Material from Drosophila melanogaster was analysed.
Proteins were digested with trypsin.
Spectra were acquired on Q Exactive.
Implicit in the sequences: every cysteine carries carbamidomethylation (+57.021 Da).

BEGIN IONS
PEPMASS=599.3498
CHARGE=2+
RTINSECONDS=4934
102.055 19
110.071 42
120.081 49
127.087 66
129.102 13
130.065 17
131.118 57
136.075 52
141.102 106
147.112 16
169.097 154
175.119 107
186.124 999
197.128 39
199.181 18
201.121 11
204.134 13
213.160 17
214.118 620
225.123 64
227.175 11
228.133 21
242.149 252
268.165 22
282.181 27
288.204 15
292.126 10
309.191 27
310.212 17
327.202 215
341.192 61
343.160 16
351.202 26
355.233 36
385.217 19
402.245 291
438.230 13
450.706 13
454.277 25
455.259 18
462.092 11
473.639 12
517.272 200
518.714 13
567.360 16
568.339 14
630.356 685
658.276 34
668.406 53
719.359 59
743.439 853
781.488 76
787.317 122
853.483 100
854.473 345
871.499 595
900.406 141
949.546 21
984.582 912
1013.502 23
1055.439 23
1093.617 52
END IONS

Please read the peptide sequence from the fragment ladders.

With a charge of 2+, the precursor at m/z 599.3498 amounts to 1196.685 Da as a neutral molecule.

y ions, from the C-terminus, starting at water plus a proton (19.018):
y1 175.119: +156.101 = R
y2 288.204: +113.085 = L/I
y3 402.245: +114.041 = N
y4 517.272: +115.027 = D
y5 630.356: +113.084 = L/I
y6 743.439: +113.083 = L/I
y7 871.499: +128.060 = Q
y8 984.582: +113.083 = L/I
Step from the last y ion to MH+: 213.11 = a gap consistent with G + R, or N + V

b ladder as read from the N-terminus, with a proton (1.007) as the base:
b2 214.118: +213.111 = a gap consistent with G + R, or N + V
b3 327.202: +113.084 = L/I
b4 455.259: +128.057 = Q
b5 568.339: +113.080 = L/I

Result: [gap 213.111]LQLLDNLR, incomplete where a mass is shown. I and L are not distinguished.

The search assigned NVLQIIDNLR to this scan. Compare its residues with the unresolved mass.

NV weighs 213.111, for the gap of 213.111.
Peptide mass: 1196.688 Da (calculated).

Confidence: high
Fragment matches:
a2+ 186.124
y8+ 984.582
y6+ 743.439
y5+ 630.356
b2+ 214.118
y7+ 871.499
y7-NH3+ 854.473
y3+ 402.245
internal LQ 242.149
b3+ 327.202
y4+ 517.272
y1+ 175.119
y7-H2O+ 853.483
internal LQI 355.233
b3-H2O+ 309.191
internal NL 228.133
y3-NH3+ 385.217
b4+ 455.259
internal II-CO 199.181
internal VL 213.160
internal IDN 343.160
y2+ 288.204
b5+ 568.339
b4-NH3+ 438.230
internal II 227.175